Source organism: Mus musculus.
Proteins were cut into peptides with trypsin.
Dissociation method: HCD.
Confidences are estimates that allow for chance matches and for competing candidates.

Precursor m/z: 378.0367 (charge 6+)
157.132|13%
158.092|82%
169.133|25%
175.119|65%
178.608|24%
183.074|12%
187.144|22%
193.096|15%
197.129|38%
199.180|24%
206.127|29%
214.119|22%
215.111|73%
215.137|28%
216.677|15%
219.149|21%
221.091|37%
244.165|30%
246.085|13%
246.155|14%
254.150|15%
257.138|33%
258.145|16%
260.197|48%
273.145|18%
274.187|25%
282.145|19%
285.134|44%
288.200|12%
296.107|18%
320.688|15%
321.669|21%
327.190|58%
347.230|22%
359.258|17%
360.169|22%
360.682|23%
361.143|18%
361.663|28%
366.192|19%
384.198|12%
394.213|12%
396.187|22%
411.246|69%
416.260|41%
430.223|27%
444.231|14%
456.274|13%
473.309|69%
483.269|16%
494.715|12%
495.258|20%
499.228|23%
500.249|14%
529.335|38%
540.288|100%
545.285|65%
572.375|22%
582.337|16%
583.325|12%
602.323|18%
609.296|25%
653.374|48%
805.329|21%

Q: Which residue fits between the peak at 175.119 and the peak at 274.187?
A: Here the gap is 99.068, a match for valine (V) with its residue mass of 99.068.

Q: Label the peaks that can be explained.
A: 175.119: y1, 274.187: y2, 411.246: y3, 206.127: y3^2, 540.288: y4, 653.374: y5, 327.190: y5^2, 285.134: b2, 499.228: b4, 158.092: y1-17, 366.192: b3-18, 257.138: a2

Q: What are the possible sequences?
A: HFVDSHHQKPVNAIIEHVR 0.99